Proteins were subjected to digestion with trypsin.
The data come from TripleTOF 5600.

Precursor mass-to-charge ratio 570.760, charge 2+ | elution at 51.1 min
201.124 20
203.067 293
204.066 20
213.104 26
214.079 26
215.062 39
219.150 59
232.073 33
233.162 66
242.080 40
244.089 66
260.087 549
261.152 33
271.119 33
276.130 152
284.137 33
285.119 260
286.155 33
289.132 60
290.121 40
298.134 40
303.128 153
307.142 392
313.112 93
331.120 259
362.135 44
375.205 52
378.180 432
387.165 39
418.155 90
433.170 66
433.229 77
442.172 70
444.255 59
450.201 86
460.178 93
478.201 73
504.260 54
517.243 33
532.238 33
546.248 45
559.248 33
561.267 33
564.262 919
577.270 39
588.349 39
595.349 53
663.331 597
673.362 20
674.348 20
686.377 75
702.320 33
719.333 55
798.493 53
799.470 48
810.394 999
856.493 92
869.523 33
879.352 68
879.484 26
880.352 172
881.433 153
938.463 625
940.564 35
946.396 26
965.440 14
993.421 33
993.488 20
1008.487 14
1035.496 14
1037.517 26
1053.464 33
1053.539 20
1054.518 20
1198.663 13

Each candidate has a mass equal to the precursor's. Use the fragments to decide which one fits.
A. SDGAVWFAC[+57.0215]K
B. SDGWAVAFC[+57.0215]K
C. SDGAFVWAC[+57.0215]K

C; SDGAFVWAC[+57.0215]K. How many b and y ions does each candidate match? 9 for A, 6 for B and 13 for C.

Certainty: very high
Matched peaks: 307.142 is y2, 378.180 is y3, 564.262 is y4, 663.331 is y5, 810.394 is y6, 881.433 is y7, 938.463 is y8, 1053.464 is y9, 203.067 is b2, 260.087 is b3, 331.120 is b4, 478.201 is b5, 577.270 is b6, 289.132 is y2-H2O, 290.121 is y2-NH3, 546.248 is y4-H2O, 242.080 is b3-H2O, 313.112 is b4-H2O, 460.178 is b5-H2O, 559.248 is b6-H2O, 303.128 is a4, 450.201 is a5, 232.073 is int(AC[+57.0215]), 286.155 is int(VW), 375.205 is int(GAFV), 418.155 is int(WAC[+57.0215]), 504.260 is int(AFVW)